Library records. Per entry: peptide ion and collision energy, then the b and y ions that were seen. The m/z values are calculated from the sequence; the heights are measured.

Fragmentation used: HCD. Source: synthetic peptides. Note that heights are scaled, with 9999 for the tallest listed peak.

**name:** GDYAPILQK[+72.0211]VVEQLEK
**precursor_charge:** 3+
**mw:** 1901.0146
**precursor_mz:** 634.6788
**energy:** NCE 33
#Product m/z,norm. int.,Annotation
147.11,2088,y1
173.06,1476,b2
195.12,1894,y3^2+
259.15,160,y4^2+
276.16,2130,y2
336.12,9369,b3
373.21,285,y6^2+
389.24,2394,y3
407.16,1926,b4
504.21,799,b5
517.30,2534,y4
522.80,188,y8^2+
586.83,564,y9^2+
617.29,734,b6
643.37,424,y10^2+
646.34,5312,y5
730.38,583,b7
745.41,9999,y6
748.44,3672,y12^2+
783.96,321,y13^2+
844.48,7416,y7
858.44,363,b8
1044.59,5507,y8
1058.55,309,b9
1157.62,297,b10
1172.65,3061,y9
1285.74,3823,y10
1398.82,680,y11
//

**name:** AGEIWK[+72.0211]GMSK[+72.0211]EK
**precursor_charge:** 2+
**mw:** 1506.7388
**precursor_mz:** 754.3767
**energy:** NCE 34
#Product m/z,norm. int.,Annotation
129.07,2602,b2
147.11,1872,y1
258.11,7367,b3
276.16,1027,y2
371.19,1076,b4
476.27,1704,y3
557.27,858,b5
563.30,3164,y4
569.28,583,y8^2+
694.34,1202,y5
751.37,9999,y6
757.39,526,b6
951.48,5947,y7
1137.56,5078,y8
1250.64,1078,y9
//

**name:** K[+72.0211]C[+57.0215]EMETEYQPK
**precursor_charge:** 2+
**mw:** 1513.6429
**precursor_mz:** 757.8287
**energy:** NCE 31
#Product m/z,norm. int.,Annotation
147.11,3191,y1
244.17,9999,y2
372.22,841,y3
383.19,655,y6^2+
535.29,1529,y4
577.76,95,y9^2+
664.33,1211,y5
765.38,1577,y6
894.42,2005,y7
1025.46,2585,y8
1154.50,4921,y9
//

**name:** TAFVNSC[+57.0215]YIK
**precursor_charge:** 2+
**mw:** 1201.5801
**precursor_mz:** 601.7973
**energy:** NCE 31
#Product m/z,norm. int.,Annotation
147.11,3230,y1
173.09,8066,b2
260.20,1187,y2
320.16,4372,b3
392.69,130,y6^2+
419.23,564,b4
423.26,1000,y3
583.29,3257,y4
670.32,2467,y5
784.37,9999,y6
883.43,6552,y7
1030.50,6054,y8
1101.54,479,y9
//

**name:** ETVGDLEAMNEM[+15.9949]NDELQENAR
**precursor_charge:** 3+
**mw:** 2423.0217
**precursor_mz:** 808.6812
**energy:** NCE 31
#Product m/z,norm. int.,Annotation
175.12,5253,y1
231.10,4199,b2
246.16,3288,y2
309.15,212,y5^2+
360.20,5844,y3
365.70,251,y6^2+
489.24,7983,y4
502.21,453,b5
615.30,205,b6
617.30,9999,y5
730.38,8070,y6
739.81,199,y12^2+
744.34,381,b7
805.33,1940,y13^2+
815.38,1661,b8
859.43,4028,y7
946.42,467,b9
974.45,3952,y8
1019.43,148,y17^2+
1060.46,301,b10
1088.50,5209,y9
1189.50,254,b11
1235.53,814,y10
1364.57,604,y11
1478.62,930,y12
1609.66,110,y13
1680.70,246,y14
//

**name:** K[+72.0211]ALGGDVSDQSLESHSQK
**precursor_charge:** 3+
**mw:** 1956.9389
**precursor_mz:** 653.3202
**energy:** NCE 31
#Product m/z,norm. int.,Annotation
147.11,8734,y1
272.16,9999,b2
275.17,846,y2
293.65,262,y5^2+
362.20,2333,y3
385.24,3425,b3
400.71,873,b8^2+
414.71,190,y7^2+
442.27,310,b4
458.22,341,b9^2+
499.26,1969,y4
586.29,1842,y5
614.31,3078,b6
623.29,2286,y11^2+
672.82,88,y12^2+
713.38,1133,b7
715.34,2605,y6
730.34,176,y13^2+
730.35,176,b14^2+
758.85,1520,y14^2+
787.36,3029,y15^2+
800.41,179,b8
828.42,1825,y7
843.90,1705,y16^2+
879.42,1730,y17^2+
915.44,4902,b9
915.45,4902,y8
1043.50,1538,b10
1043.51,1538,y9
1130.53,122,b11
1158.54,141,y10
1245.57,2413,y11
1344.64,306,y12
1573.71,184,y15
//

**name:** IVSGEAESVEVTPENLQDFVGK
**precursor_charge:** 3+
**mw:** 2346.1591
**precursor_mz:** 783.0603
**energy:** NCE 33
#Product m/z,norm. int.,Annotation
147.11,6933,y1
204.13,4336,y2
213.16,2807,b2
303.20,1236,y3
450.27,1401,y4
565.30,1492,y5
573.79,3845,y10^2+
686.34,1295,b7
920.48,3806,y8
1001.48,1721,b10
1146.58,9999,y10
1247.63,3571,y11
//

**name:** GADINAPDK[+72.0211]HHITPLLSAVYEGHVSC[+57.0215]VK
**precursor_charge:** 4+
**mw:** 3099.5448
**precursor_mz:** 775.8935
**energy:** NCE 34
#Product m/z,norm. int.,Annotation
129.07,3789,b2
147.11,2710,y1
244.09,9999,b3
246.18,718,y2
357.18,1398,b4
393.70,842,y7^2+
493.24,480,y4
539.75,796,y9^2+
542.26,849,b6
721.85,535,b13^2+
729.38,2038,b20^3+
786.39,2038,y7
821.42,644,y21^3+
962.50,572,b18^2+
991.50,748,y26^3+
//

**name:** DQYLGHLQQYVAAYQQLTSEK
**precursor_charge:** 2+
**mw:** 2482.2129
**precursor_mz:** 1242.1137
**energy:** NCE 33
#Product m/z,norm. int.,Annotation
147.11,2746,y1
244.09,9999,b2
276.16,1020,y2
363.19,4165,y3
407.16,3855,b3
464.24,8642,y4
577.32,4890,y5
623.80,1142,b10^2+
673.33,1621,b11^2+
714.32,7250,b6
827.40,7665,b7
833.44,3286,y7
953.99,1543,y16^2+
955.46,4987,b8
982.50,1322,y17^2+
996.50,4196,y8
1067.54,3801,y9
1083.52,3828,b9
1138.57,5527,y10
1237.64,3325,y11
1246.59,4228,b10
1345.65,5180,b11
1400.71,2871,y12
1416.69,3798,b12
1487.73,3711,b13
1656.82,1568,y14
1769.91,2622,y15
//

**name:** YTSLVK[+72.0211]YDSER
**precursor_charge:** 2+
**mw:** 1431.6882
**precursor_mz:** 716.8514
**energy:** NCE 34
#Product m/z,norm. int.,Annotation
175.12,6586,y1
265.12,1445,b2
304.16,674,y2
335.15,585,y5^2+
352.15,534,b3
391.19,3132,y3
435.20,403,y6^2+
484.74,539,y7^2+
506.22,1125,y4
669.28,6240,y5
869.40,9999,y6
968.47,7514,y7
1081.55,2303,y8
1168.58,6767,y9
//